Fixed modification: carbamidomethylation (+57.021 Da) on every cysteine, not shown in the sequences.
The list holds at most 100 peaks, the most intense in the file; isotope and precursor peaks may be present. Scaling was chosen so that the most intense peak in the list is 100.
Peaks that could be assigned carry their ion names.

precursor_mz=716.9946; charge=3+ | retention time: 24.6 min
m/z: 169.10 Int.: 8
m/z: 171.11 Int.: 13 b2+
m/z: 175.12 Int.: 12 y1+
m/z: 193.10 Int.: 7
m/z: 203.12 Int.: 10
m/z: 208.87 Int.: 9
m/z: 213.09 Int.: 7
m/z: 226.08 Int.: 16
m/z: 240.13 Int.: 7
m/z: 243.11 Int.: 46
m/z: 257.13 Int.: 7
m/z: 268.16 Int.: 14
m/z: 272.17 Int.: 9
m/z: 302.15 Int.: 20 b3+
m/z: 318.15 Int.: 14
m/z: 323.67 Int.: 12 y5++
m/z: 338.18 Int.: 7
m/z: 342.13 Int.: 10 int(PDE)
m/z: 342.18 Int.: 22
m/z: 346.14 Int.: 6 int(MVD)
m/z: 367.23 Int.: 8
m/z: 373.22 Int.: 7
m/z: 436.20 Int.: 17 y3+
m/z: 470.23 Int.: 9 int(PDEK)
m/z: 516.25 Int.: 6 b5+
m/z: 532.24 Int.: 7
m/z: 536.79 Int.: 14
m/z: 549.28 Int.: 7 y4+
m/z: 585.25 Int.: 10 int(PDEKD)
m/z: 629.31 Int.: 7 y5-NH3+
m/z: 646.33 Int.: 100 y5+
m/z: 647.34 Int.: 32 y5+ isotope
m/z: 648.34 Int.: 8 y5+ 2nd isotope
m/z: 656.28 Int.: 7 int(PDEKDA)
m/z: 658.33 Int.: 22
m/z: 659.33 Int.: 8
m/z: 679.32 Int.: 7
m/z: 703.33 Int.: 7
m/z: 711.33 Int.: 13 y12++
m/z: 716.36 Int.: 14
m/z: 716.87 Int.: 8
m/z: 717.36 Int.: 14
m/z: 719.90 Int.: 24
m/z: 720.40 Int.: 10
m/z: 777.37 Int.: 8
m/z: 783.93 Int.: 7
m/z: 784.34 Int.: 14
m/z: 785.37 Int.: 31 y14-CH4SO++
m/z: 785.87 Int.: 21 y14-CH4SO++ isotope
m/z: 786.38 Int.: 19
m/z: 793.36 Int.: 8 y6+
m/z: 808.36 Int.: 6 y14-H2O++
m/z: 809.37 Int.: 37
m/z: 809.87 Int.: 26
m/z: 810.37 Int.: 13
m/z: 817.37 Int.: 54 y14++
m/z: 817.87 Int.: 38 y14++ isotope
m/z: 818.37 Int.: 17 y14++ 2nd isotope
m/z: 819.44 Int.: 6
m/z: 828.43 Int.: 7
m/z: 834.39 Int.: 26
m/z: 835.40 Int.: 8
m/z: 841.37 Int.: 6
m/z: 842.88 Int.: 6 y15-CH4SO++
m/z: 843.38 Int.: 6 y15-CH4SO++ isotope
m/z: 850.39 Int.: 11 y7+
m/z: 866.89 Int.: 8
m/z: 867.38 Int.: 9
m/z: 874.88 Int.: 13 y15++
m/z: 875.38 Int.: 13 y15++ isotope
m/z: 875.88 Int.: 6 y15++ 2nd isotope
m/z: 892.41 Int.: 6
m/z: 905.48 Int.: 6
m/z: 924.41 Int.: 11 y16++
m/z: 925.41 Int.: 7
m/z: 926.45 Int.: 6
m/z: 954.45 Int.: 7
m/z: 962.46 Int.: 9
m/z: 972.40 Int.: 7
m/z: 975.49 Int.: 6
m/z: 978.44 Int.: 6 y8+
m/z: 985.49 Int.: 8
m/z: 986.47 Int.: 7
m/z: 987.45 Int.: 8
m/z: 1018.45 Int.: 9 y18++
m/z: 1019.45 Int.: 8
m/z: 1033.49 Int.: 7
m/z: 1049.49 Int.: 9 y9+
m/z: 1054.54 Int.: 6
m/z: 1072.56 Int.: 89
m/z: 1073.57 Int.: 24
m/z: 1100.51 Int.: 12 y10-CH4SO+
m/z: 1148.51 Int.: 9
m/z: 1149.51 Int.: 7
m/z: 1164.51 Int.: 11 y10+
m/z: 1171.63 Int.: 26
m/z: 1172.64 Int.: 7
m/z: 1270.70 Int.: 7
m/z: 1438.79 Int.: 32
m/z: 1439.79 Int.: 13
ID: LGMVDPDEKDAQGM(ox)PLTCR
Match probability: 80%
Other candidates: LGM(ox)VDPDEKDAQGMPLTCR - 15%
These differ only in where the modification sits.
From protein: Thioredoxin domain-containing protein (pdam_00009060, A0A3M6T9B1)
Position in protein: 110-128

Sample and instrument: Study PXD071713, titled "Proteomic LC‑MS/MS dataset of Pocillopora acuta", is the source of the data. Sample: Pocillopora acuta. Digestion of the proteins employed trypsin. Mass spectrometer: Q Exactive HF. Fragmentation method: HCD.